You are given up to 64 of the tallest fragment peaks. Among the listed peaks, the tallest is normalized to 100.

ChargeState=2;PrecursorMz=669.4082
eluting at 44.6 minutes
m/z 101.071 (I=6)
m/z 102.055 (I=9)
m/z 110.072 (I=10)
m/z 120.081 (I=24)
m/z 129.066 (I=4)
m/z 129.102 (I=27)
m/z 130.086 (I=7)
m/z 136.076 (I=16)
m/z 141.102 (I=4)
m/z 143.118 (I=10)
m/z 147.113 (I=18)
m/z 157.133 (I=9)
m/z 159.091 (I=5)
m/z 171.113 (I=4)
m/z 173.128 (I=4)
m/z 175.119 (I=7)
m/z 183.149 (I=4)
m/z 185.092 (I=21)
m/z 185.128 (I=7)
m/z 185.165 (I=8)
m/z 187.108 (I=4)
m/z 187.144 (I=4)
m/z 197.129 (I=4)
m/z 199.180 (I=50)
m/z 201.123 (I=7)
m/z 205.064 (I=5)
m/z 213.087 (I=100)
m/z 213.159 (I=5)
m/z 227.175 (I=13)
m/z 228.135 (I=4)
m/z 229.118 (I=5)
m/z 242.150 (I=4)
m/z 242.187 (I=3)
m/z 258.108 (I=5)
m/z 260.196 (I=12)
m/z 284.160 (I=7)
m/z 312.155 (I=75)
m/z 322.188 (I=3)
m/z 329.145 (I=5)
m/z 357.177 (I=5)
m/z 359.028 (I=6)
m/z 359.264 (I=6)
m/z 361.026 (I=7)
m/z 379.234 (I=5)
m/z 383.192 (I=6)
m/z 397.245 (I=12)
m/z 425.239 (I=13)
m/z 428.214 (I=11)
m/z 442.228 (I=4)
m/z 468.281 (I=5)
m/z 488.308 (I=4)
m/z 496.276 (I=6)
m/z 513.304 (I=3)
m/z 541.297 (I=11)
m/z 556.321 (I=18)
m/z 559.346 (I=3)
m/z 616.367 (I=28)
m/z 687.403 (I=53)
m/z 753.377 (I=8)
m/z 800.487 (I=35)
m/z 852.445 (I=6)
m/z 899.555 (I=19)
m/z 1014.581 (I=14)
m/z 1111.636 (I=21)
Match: LLPDVIAGAEVIK
Probability correct: 0.99
Lower-ranked matches: none found
Mods: none; Molecular formula: C62H108N14O18; Calculated mass: 1336.7966 Da; Share of listed intensity explained: 55%; Cleavages seen: 11 of 12; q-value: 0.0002; Protein: Pyrrolidone-carboxylate peptidase (pcp, C7G5Z8); Protein positions: 41-53; Organism: Roseburia intestinalis
Marked peaks: {"102.055": "E immonium", "129.102": "y1-H2O", "130.086": "y1-NH3", "147.113": "y1", "199.180": "a2", "227.175": "b2", "242.150": "IAG internal", "242.187": "y2-H2O", "258.108": "GAE internal", "260.196": "y2", "312.155": "PDV internal", "329.145": "AGAE internal", "357.177": "GAEV internal", "359.264": "y3", "425.239": "LPDV internal", "488.308": "y4", "496.276": "PDVIA internal", "556.321": "y11^2+", "559.346": "y5", "616.367": "y6", "687.403": "y7", "800.487": "y8", "899.555": "y9", "1014.581": "y10", "1111.636": "y11"}

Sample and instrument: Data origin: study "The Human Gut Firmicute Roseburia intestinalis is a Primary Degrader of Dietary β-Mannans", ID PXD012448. Sample source (organism): Roseburia intestinalis L1-82. Conditions of this sample: strain: L1-82; genome: PRJNA30005; medium: YCFA with 0.5% acetylated galactoglucomannan; time: mid-exponential phase. The protein sample was treated with trypsin for digestion. Instrument: Q Exactive, HCD.